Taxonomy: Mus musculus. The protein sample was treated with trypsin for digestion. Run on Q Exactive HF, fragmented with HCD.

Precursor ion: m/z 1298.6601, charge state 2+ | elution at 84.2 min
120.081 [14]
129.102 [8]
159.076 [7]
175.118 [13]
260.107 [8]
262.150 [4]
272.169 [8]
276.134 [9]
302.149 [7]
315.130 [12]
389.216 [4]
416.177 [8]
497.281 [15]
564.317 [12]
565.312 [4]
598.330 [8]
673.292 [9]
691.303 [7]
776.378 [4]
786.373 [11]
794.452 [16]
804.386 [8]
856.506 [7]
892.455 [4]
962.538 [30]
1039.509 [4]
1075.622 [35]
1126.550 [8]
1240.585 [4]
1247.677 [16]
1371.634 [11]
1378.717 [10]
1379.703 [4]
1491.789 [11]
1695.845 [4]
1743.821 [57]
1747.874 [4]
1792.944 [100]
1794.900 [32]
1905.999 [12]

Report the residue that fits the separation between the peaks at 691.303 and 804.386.
gap=113.083; residue=leucine or isoleucine (L/I); residue mass=113.084

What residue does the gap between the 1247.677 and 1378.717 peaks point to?
The gap equals 131.040 and corresponds to methionine (M), which has a residue mass of 131.040.

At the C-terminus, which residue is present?
The residue is arginine (R).

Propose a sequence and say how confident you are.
{"TGAN(deam)AQFLPGFLMGDLPAPVTPQPR": "95%"}

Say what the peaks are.
y1 = 175.118; y2 = 272.169; y4 = 497.281; y5 = 598.330; y7 = 794.452; y9 = 962.538; y10 = 1075.622; y12 = 1247.677; y13 = 1378.717; y14 = 1491.789; y17 = 1792.944; y18 = 1905.999; b2 = 159.076; b5 = 416.177; b7 = 691.303; b8 = 804.386; b7-H2O = 673.292; b8-H2O = 786.373; QF internal = 276.134; PGF internal = 302.149; N(deam)AQ internal = 315.130; QFL internal = 389.216; Imm-F = 120.081

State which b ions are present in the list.
b2, b5, b7 and b8.